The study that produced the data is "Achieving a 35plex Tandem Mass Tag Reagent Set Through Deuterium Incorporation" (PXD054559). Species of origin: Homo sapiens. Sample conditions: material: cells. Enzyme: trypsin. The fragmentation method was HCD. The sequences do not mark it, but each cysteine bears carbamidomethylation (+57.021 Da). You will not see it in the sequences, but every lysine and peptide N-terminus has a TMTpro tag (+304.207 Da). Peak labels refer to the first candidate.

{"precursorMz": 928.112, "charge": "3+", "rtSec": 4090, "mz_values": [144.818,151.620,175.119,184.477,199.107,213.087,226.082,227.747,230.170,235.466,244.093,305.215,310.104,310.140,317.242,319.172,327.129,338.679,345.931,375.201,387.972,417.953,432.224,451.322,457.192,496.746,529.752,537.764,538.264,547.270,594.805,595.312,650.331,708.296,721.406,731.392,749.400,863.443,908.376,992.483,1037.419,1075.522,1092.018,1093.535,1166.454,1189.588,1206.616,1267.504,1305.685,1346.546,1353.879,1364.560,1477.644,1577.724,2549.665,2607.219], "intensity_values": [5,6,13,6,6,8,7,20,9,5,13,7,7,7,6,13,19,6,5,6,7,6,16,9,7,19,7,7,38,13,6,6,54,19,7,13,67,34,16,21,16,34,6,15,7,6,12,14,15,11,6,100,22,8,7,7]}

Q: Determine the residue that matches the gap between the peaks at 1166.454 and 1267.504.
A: Subtraction gives 101.050, which matches the residue mass of threonine (T) (101.048).

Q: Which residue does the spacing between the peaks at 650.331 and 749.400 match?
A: Measured gap 99.069 versus residue mass 99.068: a match to valine (V).

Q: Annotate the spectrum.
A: 175.119 (y1) | 199.107 (PT internal) | 226.082 (NE-H2O internal) | 244.093 (NE internal) | 305.215 (tag ion) | 319.172 (y3) | 457.192 (PTEE internal) | 650.331 (b3) | 708.296 (y6) | 721.406 (a4) | 731.392 (b4-H2O) | 749.400 (b4) | 863.443 (b5) | 908.376 (y8) | 992.483 (b6) | 1037.419 (y9) | 1075.522 (b7-H2O) | 1093.535 (b7) | 1166.454 (y10) | 1189.588 (b8-NH3) | 1206.616 (b8) | 1267.504 (y11) | 1305.685 (b9) | 1346.546 (y12-H2O) | 1364.560 (y12) | 1477.644 (y13)

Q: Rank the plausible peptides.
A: SEEVNETLVIPTEEAEMEESGR, 99%

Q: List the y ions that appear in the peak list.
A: y1, y3, y6, y8, y9, y10, y11, y12 and y13.

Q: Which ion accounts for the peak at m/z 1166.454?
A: The identity of the m/z 1166.454 peak is y10: the last 10 residues (EEAEMEESGR), charge 1+.